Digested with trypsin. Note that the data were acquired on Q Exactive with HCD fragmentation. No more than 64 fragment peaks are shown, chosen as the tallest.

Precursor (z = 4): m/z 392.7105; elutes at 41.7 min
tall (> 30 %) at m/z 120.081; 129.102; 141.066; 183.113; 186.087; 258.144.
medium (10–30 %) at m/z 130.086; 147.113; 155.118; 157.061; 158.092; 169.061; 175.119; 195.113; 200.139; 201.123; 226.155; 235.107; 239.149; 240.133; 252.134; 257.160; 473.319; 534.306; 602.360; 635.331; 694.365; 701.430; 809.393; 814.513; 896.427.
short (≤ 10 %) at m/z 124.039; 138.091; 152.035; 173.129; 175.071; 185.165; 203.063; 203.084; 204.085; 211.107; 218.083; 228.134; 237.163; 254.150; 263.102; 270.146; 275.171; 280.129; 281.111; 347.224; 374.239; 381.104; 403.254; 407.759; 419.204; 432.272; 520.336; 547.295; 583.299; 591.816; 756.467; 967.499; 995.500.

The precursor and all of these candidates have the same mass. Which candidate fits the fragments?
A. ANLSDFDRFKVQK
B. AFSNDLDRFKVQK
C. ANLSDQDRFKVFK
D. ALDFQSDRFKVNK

ANLSDFDRFKVQK (A). Matched fragment ions of the b and y series: 9 for A, 5 for B, 5 for C and 1 for D.

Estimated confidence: 99%
Annotated peaks: {"129.10": "y1-H2O", "120.08": "Imm-F", "258.14": "y2-NH3", "186.09": "b2", "169.06": "b2-NH3", "147.11": "y1", "257.16": "y2-H2O", "130.09": "y1-NH3", "534.31": "y8++", "635.33": "y10++", "158.09": "a2", "138.09": "y2++", "591.82": "y9++", "275.17": "y2", "374.24": "y3", "583.30": "y9-NH3++", "547.30": "int(DRFK)", "432.27": "int(RFK)", "403.25": "y6++", "419.20": "int(FDR)"}
Apparently also in the isolation window: NANDLPKLVEGLKR, 4+, precursor 392.48. Ions: y1 175.12, y4 473.32, y5 602.36, y6 701.43, y7 814.51